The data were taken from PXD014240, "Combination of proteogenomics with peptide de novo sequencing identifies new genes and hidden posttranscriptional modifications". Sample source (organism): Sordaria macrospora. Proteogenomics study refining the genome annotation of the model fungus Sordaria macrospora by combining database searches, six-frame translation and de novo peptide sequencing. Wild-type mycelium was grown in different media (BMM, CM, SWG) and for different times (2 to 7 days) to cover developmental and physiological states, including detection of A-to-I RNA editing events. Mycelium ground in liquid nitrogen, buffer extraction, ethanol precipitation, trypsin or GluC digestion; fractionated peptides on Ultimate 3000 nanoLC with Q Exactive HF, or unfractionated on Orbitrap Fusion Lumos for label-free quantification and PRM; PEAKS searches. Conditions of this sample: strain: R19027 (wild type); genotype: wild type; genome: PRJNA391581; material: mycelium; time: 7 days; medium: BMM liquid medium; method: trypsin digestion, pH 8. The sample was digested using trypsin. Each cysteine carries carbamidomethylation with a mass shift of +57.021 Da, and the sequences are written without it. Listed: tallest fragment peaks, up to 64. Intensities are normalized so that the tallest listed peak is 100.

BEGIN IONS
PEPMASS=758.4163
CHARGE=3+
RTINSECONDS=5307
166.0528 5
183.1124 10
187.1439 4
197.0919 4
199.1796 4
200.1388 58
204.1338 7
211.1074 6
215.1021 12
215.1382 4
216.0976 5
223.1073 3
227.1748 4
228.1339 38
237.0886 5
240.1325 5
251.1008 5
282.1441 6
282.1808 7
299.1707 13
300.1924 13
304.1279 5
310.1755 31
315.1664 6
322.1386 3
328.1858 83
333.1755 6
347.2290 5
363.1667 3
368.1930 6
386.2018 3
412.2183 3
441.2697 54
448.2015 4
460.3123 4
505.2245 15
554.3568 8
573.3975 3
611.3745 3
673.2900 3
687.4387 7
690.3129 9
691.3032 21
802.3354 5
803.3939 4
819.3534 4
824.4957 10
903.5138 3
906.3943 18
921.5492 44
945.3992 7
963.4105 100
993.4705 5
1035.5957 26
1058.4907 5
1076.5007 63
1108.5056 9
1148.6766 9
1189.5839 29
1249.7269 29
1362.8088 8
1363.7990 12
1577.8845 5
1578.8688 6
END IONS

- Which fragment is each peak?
  347.2290 [y3] | 460.3123 [y4] | 573.3975 [y5] | 687.4387 [y6] | 824.4957 [y7] | 921.5492 [y8] | 1035.5957 [y9] | 1148.6766 [y10] | 1249.7269 [y11] | 1362.8088 [y12] | 1577.8845 [y14] | 228.1339 [b2] | 299.1707 [b3] | 386.2018 [b4] | 211.1074 [b2-NH3] | 282.1441 [b3-NH3] | 368.1930 [b4-H2O] | 200.1388 [a2] | 304.1279 [internal-ASY-H2O] | 322.1386 [internal-ASY] | 363.1667 [internal-FSQ]

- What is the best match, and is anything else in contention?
  NLASYFSQLTINPHNILSLK
Estimated confidence: firm
Also possible: none

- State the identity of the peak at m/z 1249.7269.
  m/z 1249.7269 corresponds to y11, i.e. the last 11 residues (TINPHNILSLK), charge 1+.